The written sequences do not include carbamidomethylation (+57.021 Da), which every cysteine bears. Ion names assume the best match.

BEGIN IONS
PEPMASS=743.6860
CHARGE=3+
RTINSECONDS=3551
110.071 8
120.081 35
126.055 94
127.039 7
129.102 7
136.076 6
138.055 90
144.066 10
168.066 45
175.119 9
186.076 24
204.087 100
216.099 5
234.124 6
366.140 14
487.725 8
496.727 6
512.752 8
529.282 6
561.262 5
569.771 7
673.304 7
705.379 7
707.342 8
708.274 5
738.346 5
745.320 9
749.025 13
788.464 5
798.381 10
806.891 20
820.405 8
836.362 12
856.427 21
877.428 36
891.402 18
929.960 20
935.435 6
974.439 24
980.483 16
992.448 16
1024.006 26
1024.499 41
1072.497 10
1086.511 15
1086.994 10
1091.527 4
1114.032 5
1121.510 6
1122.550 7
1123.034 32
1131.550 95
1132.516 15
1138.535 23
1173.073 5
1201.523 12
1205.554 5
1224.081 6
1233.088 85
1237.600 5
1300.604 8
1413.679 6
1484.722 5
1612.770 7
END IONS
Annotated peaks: nothing assigned
Possible peptides: no reliable match
Observed mass: 2228.036 Da

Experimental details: Sample species: Homo sapiens. Experimental condition: material: colon biopsy tissue; clinical group: severe ulcerative colitis; treatment: none (no infliximab history). Protease for the digest: trypsin. Instrument: Orbitrap Exploris 480 (fragmentation by HCD).